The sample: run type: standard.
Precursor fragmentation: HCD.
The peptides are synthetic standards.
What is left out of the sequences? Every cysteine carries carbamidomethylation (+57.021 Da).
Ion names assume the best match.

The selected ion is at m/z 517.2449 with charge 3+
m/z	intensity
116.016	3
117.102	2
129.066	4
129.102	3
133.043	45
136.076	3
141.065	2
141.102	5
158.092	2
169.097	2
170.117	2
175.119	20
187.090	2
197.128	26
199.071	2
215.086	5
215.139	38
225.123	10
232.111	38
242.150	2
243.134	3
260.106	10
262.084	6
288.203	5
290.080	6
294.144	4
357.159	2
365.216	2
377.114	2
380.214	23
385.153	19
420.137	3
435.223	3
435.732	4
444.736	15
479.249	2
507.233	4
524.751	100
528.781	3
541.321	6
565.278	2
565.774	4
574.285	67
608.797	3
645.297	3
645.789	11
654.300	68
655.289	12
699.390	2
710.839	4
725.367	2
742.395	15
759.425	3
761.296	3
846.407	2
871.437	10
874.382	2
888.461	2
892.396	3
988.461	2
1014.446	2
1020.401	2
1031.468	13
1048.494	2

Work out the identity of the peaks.
175.119 y1; 288.203 y2; 759.425 y6; 380.214 y6^2; 888.461 y7; 444.736 y7^2; 1048.494 y8; 524.751 y8^2; 574.285 y9^2; 654.300 y10^2; 710.839 y11^2; 243.134 b2; 158.092 y1-17; 541.321 y4-17; 742.395 y6-17; 871.437 y7-17; 435.732 y7-18^2; 1031.468 y8-17; 565.278 y9-18^2; 565.774 y9-17^2; 645.297 y10-18^2; 645.789 y10-17^2; 225.123 b2-18; 385.153 b3-18; 215.139 a2; 232.111 internal-CV-28; 260.106 internal-CV; 262.084 internal-CE-28; 290.080 internal-CE; 377.114 internal-CES; 420.137 internal-CVC; 133.043 imm. C(cam)

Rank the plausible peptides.
ELCVCESNNRIR (0.99)

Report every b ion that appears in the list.
b2.